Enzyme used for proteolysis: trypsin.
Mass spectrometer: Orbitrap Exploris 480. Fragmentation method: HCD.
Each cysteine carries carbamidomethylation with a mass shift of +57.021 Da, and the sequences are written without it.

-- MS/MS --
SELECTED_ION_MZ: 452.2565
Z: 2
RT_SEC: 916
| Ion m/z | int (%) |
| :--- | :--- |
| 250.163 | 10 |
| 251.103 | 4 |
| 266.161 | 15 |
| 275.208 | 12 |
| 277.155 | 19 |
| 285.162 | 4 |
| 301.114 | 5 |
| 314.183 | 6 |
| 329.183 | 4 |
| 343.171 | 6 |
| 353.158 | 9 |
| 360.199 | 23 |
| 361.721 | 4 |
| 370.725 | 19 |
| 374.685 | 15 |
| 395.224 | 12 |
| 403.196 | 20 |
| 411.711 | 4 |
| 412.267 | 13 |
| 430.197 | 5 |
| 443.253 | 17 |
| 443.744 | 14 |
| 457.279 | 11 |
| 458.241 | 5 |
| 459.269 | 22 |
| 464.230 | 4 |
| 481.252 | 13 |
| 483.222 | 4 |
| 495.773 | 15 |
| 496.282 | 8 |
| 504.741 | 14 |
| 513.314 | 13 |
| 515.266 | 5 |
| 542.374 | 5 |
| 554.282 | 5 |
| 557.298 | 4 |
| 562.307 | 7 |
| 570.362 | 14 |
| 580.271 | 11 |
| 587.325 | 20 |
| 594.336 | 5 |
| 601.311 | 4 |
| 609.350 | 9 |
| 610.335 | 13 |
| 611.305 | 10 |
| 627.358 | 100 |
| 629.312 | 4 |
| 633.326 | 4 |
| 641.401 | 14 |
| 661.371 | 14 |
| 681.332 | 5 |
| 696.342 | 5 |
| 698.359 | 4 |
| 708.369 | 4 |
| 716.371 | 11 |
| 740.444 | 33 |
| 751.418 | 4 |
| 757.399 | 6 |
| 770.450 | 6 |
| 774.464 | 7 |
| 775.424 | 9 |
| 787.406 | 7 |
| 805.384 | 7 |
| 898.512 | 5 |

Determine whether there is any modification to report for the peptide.
None to report.

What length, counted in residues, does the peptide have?
Its length is 7 residues.

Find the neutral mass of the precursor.
902.498 Da, calculated as (m/z − 1.00728) × 2.

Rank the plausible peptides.
1. YINTHKK, probability 99%

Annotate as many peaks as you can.
y2 275.208, y3 412.267, y4 513.314, y5 627.358, y5^2+ 314.183, y6 740.444, y6^2+ 370.725, b2 277.155, b6 757.399, y5-18 609.350, y5-17 610.335, y6-18^2+ 361.721, parent-18^2+ 443.253, parent-17^2+ 443.744, HK internal 266.161, INT internal 329.183, NTH internal 353.158, NTHK internal 481.252

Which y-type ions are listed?
y2, y3, y4, y5 and y6.